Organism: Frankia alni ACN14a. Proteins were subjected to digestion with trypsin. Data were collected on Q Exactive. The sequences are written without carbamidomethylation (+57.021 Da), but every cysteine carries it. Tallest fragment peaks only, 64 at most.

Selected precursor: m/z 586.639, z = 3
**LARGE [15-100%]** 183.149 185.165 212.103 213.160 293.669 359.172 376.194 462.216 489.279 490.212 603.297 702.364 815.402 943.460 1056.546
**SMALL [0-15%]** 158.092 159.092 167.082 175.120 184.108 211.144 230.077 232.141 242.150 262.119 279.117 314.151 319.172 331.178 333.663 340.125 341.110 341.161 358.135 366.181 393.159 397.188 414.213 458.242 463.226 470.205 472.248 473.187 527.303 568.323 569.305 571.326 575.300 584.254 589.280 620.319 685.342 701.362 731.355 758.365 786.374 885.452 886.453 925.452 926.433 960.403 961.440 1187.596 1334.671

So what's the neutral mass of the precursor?
1756.895 Da, from (m/z − 1.00728) × 3.

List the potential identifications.
1) VIPNFMIQGGDPLGSGR (firm)

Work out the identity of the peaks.
y1-NH3	158.092
y1	175.120
internal-IP-CO	183.149
internal-PN-CO	184.108
a2	185.165
internal-IP	211.144
internal-PN	212.103
b2	213.160
internal-GGD	230.077
y2	232.141
internal-IQ	242.150
internal-NF	262.119
internal-FM	279.117
y6²⁺	293.669
y3	319.172
internal-QGGD	358.135
y4-NH3	359.172
y4	376.194
internal-NFM	393.159
y10-H2O²⁺	463.226
y5-NH3	472.248
y5	489.279
internal-PNFM	490.212
y6-H2O	568.323
y6-NH3	569.305
b5	571.326
internal-PNFMI	603.297
b6-NH3	685.342
y7	701.362
b6	702.364
internal-PNFMIQ	731.355
y9	815.402
y10-H2O	925.452
y10-NH3	926.433
y10	943.460
y11	1056.546
y12	1187.596